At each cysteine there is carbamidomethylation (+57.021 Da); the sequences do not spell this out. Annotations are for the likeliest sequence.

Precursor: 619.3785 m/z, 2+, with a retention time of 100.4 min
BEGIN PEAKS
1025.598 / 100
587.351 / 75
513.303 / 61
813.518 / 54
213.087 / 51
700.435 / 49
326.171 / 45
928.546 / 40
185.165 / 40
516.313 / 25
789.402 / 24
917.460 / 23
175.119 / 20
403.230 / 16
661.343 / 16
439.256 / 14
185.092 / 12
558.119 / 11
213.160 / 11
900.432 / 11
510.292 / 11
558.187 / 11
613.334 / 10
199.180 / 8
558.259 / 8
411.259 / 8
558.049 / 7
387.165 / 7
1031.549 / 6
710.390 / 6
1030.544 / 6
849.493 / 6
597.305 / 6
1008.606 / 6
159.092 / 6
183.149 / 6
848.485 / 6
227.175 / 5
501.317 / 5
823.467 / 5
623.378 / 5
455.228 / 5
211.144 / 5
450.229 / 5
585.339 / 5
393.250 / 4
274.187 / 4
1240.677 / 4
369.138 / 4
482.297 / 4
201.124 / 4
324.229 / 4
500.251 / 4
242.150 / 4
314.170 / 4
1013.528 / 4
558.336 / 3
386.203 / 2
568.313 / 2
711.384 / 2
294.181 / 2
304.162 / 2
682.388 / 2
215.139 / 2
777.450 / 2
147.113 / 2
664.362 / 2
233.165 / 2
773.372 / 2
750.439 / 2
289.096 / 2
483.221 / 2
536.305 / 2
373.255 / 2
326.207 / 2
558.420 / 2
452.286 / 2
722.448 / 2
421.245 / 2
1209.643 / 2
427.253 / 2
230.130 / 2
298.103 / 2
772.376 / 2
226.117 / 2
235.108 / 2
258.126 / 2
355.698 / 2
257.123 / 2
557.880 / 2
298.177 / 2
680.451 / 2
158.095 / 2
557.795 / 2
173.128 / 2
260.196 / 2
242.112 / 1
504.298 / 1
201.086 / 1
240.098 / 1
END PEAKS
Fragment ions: {"158.095": "y1-NH3", "175.119": "y1", "185.092": "PD-CO internal", "185.165": "a2", "199.180": "LL-CO internal", "213.087": "PD internal", "213.160": "b2", "227.175": "LL internal", "294.181": "y5++", "304.162": "y2", "326.171": "PDL internal", "386.203": "y3-NH3", "403.230": "y3", "439.256": "PDLL internal", "504.298": "y9-H2O++", "510.292": "PDLLA internal", "513.303": "y9++", "516.313": "y4", "587.351": "y5", "623.378": "PDLLAI internal", "700.435": "y6", "722.448": "b7", "813.518": "y7", "928.546": "y8", "1025.598": "y9"}
Candidate peptides:
  LVPDLLAIVQ[Deamidated]R, probability 0.99
Modified residues: deamidation on Q10 | Chemical formula: C57H100N14O16 | Calculated monoisotopic mass: 1236.7442 Da | Mass error: -1.4 ppm | Explained intensity: 66% | Bond coverage: 9 of 10 | Neutral mass: 1236.742 Da | Residues whose order the peaks leave open: L1-V2

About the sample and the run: The sample derives from Homo sapiens. Proteolytic enzyme: trypsin. Fragmentation technique: HCD.